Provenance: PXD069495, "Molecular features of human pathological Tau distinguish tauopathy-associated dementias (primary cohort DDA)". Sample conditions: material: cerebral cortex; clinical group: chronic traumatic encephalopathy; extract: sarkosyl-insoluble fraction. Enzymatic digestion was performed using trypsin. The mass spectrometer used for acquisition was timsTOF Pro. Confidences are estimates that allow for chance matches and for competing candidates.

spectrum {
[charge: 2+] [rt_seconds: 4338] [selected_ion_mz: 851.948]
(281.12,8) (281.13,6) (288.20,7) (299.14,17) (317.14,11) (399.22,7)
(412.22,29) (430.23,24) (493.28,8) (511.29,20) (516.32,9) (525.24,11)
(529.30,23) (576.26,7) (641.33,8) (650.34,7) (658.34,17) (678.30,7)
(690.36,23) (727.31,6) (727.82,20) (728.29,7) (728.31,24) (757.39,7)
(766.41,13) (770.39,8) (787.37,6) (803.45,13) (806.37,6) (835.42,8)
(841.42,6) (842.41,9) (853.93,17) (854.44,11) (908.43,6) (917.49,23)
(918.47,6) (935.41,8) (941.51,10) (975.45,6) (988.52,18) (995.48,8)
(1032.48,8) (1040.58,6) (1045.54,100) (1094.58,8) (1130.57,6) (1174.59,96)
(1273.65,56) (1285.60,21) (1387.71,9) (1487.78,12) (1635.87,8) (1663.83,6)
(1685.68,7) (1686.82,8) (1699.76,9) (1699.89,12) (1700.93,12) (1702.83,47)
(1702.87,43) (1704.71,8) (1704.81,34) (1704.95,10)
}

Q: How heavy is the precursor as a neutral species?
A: Take the m/z, subtract 1.00728, multiply what remains by 2, and you get 1701.881 Da.

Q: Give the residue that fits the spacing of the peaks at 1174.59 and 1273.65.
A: The distance between the peaks is 99.06, which fits the residue mass of valine (V), 99.07.

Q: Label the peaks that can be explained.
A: 288.20 (y2) | 516.32 (y4) | 690.36 (y5) | 803.45 (y6) | 917.49 (y7) | 988.52 (y8) | 1045.54 (y9) | 1174.59 (y10) | 1273.65 (y11) | 1487.78 (y13) | 317.14 (b3) | 430.23 (b4) | 529.30 (b5) | 658.34 (b6) | 299.14 (b3-H2O) | 412.22 (b4-H2O) | 511.29 (b5-H2O) | 1702.87 (precursor) | 399.22 (int LVEG)

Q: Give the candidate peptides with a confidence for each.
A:
1) NTTLVEGANLC[Propionamide]LDLR	high

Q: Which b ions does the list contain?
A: b3, b4, b5 and b6.

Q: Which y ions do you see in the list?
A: y2, y4, y5, y6, y7, y8, y9, y10, y11 and y13.